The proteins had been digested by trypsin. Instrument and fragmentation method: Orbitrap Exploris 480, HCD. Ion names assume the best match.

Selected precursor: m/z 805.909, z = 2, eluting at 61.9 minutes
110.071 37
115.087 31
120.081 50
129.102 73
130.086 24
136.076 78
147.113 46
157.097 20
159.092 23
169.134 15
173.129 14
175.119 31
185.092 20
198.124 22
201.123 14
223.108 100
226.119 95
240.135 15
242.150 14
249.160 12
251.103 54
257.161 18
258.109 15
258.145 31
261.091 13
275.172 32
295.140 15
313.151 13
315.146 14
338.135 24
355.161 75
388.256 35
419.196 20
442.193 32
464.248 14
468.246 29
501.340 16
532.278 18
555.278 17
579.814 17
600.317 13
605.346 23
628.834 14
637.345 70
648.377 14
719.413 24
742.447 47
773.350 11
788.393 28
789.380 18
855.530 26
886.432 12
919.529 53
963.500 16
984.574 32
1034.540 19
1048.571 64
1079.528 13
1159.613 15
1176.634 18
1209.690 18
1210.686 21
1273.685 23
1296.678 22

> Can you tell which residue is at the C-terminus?
Lysine, i.e. K.

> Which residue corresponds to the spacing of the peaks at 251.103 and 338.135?
For a gap of 87.032, the match is serine (S), with residue mass 87.032.

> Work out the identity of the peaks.
y1 +K 147.113, y2 +Q 275.172, y3 +L 388.256, y4 +I 501.340, y5 +M(ox) 648.377, y6 +A 719.413, y8 +IS 919.529, y9 +E 1048.571, y10 +Q 1176.634, y11 +P 1273.685, y11(2+) 637.345, b2 +SY 251.103, b3 +S 338.135, y1-18 129.102, y1-17 130.086, y2-18 257.161, y2-17 258.145, y7-64 742.447, y8-64 855.530, y9-64 984.574, y10-17 1159.613, y10-18(2+) 579.814, y11-64 1209.690, y11-64(2+) 605.346, y11-17(2+) 628.834, a2 223.108, int SP-28 157.097, int IS-28 173.129, int SP 185.092, int PQ-28 198.124, int IS 201.123, int PQ 226.119, int LQ 242.150, int QE 258.109, int SPQ-18 295.140, int SPQ 313.151, int PQE 355.161, int ISAM(ox) 419.196, int SPQE 442.193, int PQEI 468.246, int PQEIS 555.278, immonium Y 136.076, y11-64 13C 1210.686

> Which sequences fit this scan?
SYSPQEISAM(ox)ILQK
ID confidence: 99%
Other possibilities: nothing close

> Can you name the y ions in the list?
y1, y2, y3, y4, y5, y6, y8, y9, y10 and y11.

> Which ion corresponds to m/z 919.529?
The ion observed at m/z 919.529 is y8. It represents the last 8 residues (ISAMILQK), charge 1+.

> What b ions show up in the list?
b2 and b3.

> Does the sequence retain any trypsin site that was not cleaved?
No missed cleavages.